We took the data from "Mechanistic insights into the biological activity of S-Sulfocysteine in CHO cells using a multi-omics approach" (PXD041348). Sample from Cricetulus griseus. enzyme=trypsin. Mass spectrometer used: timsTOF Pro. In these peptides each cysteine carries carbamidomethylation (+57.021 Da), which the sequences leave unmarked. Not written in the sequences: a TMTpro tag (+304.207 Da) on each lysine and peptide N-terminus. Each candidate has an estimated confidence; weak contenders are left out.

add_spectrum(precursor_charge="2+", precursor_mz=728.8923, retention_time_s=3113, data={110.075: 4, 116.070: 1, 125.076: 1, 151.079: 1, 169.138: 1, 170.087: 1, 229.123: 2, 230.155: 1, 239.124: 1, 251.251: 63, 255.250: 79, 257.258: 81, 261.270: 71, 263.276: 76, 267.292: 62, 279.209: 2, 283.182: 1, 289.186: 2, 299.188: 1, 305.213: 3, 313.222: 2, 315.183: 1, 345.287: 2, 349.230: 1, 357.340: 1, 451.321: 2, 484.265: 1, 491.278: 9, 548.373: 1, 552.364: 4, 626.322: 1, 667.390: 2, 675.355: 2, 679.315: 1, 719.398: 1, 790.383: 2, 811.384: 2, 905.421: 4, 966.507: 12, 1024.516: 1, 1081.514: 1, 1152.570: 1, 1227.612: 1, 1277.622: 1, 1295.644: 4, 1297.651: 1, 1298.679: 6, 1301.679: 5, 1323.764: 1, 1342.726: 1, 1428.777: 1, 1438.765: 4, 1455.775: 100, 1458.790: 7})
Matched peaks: 451.321 = y(1), 552.364 = y(2), 667.390 = y(3), 966.507 = y(6), 1081.514 = y(7), 491.278 = b(2), 675.355 = b(4), 790.383 = b(5), 905.421 = b(6), 305.213 = cleaved tag
Call: ADPSDDTK
Match confidence: 80%
Measured neutral mass: 1455.770 Da